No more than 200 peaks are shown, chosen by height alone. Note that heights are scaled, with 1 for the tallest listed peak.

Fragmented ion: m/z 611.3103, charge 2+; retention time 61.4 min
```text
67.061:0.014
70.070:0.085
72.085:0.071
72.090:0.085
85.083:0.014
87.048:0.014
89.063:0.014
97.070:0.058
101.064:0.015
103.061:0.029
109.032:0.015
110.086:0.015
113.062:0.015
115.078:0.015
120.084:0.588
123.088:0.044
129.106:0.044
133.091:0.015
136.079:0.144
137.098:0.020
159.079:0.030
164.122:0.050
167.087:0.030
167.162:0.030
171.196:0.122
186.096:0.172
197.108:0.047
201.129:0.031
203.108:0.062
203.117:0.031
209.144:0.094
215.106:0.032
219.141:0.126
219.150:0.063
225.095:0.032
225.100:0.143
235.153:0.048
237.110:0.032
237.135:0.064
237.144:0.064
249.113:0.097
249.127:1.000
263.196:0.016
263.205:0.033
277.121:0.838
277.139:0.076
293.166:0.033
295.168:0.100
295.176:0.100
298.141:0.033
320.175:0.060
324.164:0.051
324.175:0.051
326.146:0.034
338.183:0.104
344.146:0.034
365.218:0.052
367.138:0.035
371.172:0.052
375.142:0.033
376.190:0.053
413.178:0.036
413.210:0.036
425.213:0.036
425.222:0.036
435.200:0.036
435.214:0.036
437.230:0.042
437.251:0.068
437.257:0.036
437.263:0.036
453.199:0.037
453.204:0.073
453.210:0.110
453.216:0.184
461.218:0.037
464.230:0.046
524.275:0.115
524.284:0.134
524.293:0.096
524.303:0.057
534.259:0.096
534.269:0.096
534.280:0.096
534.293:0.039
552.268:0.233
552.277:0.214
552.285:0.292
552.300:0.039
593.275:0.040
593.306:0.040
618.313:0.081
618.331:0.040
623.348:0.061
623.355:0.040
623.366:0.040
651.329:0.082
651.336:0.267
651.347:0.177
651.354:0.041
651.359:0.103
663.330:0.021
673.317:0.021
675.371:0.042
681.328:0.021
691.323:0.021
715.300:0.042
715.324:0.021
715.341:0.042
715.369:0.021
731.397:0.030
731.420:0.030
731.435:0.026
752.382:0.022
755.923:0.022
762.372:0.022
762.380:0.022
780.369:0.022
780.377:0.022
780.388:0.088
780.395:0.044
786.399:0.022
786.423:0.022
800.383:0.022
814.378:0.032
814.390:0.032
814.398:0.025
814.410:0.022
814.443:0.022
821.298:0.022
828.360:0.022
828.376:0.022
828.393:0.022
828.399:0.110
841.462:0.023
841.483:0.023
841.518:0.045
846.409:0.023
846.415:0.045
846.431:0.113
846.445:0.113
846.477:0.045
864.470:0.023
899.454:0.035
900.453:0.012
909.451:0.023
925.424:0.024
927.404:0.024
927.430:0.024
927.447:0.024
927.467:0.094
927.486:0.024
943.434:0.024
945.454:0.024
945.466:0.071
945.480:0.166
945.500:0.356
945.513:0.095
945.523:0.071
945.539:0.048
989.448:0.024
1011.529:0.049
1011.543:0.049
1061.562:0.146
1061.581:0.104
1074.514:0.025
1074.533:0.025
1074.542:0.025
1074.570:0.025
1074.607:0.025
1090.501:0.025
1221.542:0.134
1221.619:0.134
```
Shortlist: {"FEVDLSHVYL": "99%"}
Modified residues: none | Elemental formula: C58H84N12O17 | Calculated monoisotopic mass: 1220.6077 Da | Explained intensity: 31% | Cleavages seen: 6 of 9 | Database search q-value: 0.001 | Precursor neutral mass: 1220.606 Da
Assigned peaks: 120.084 -> F immonium | 136.079 -> Y immonium | 249.127 -> a2+ | 277.121 -> b2+ | 295.168 -> y2+ | 320.175 -> int(LSH-H2O) | 338.183 -> int(LSH) | 344.146 -> int(EVD) | 376.190 -> b3+ | 437.257 -> int(LSHV) | 453.216 -> int(DLSH) | 618.331 -> y5+ | 731.420 -> y6+ | 828.399 -> b7+ | 846.445 -> y7+ | 909.451 -> b8-H2O+ | 927.467 -> b8+ | 945.513 -> y8+ | 1221.619 -> parent+

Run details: Organism(s): Homo sapiens. Sample details: strain: LCL 721.220; material: B-lymphoblast cell line; genotype: HLA-B*44:05 with tapasin; extract: MHC class I immunoaffinity purified peptides, acid eluted; fraction: 2. The samples were not digested with a protease. Mass spectrometer: TripleTOF 5600.